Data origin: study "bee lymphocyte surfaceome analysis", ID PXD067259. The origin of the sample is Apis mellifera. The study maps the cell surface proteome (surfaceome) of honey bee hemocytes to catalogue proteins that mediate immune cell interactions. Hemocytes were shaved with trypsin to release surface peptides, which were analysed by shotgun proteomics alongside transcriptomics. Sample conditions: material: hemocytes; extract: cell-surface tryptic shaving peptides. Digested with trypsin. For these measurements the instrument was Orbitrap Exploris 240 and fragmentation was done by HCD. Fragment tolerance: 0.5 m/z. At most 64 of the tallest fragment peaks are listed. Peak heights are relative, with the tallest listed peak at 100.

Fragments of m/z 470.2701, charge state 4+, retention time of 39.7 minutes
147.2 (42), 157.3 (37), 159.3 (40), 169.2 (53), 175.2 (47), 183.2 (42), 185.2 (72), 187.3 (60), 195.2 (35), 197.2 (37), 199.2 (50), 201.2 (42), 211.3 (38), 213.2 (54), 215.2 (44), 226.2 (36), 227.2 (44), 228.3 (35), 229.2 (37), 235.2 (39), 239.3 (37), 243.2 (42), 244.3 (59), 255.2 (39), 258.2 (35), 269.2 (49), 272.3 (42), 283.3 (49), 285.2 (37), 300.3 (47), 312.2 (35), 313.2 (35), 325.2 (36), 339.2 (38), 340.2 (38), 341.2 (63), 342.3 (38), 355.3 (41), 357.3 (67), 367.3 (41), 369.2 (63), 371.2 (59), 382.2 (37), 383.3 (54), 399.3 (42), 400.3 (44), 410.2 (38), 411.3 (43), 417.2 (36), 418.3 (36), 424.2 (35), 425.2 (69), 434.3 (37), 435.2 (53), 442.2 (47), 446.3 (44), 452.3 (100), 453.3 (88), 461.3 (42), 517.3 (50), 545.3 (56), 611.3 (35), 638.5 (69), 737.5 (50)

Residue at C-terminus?
R = arginine.

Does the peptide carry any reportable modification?
None to report.

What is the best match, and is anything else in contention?
VPAGGYLGELALVTHKPR (confident)

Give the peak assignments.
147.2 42 n/a
157.3 37 n/a
159.3 40 n/a
169.2 53 a2
175.2 47 y1
183.2 42 n/a
185.2 72 n/a
187.3 60 n/a
195.2 35 n/a
197.2 37 b2
199.2 50 n/a
201.2 42 n/a
211.3 38 n/a
213.2 54 n/a
215.2 44 n/a
226.2 36 n/a
227.2 44 n/a
228.3 35 n/a
229.2 37 n/a
235.2 39 n/a
239.3 37 n/a
243.2 42 n/a
244.3 59 n/a
255.2 39 n/a
258.2 35 n/a
269.2 49 n/a
272.3 42 y2
283.3 49 n/a
285.2 37 n/a
300.3 47 n/a
312.2 35 n/a
313.2 35 n/a
325.2 36 b4
339.2 38 n/a
340.2 38 n/a
341.2 63 n/a
342.3 38 n/a
355.3 41 n/a
357.3 67 n/a
367.3 41 n/a
369.2 63 n/a
371.2 59 n/a
382.2 37 b5
383.3 54 n/a
399.3 42 n/a
400.3 44 y3
410.2 38 n/a
411.3 43 n/a
417.2 36 n/a
418.3 36 n/a
424.2 35 n/a
425.2 69 n/a
434.3 37 n/a
435.2 53 n/a
442.2 47 n/a
446.3 44 n/a
452.3 100 n/a
453.3 88 n/a
461.3 42 n/a
517.3 50 n/a
545.3 56 b6
611.3 35 n/a
638.5 69 y5
737.5 50 y6

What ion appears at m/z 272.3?
m/z 272.3 = y2; the last 2 residues (PR), charge 1+.

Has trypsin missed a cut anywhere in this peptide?
There are none.